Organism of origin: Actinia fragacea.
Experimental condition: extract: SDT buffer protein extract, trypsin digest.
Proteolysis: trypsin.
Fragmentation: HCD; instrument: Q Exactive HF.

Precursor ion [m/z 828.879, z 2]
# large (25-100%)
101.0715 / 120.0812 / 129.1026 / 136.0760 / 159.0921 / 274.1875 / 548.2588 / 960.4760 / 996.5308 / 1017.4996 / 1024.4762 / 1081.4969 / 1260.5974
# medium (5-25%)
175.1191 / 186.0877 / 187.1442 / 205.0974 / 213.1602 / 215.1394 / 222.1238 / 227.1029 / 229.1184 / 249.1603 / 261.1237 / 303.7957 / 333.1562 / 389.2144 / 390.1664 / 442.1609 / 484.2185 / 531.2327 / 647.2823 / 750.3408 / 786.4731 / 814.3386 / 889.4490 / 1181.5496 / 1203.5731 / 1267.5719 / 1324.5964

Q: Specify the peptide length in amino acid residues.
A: The peptide is 14 residues long.

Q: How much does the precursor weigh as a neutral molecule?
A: 1655.743 Da, obtained as 2 × (m/z − 1.00728).

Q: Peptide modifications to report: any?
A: Yes, the following: oxidation on M10.

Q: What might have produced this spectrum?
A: FGQGWGPIYM(ox)DDVR, 99%

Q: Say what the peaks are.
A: y(1) at 175.12, y(2) at 274.19, y(3) at 389.21, y(6) at 814.34, y(8) at 1024.48, y(9) at 1081.50, y(10) at 1267.57, y(11) at 1324.60, b(2) at 205.10, b(3) at 333.16, y(6)-CH4SO at 750.34, y(8)-CH4SO at 960.48, y(9)-CH4SO at 1017.50, y(10)-CH4SO at 1203.57, y(11)-CH4SO at 1260.60, int GQ at 186.09, immonium Q at 101.07, immonium F at 120.08, immonium Y at 136.08, immonium W at 159.09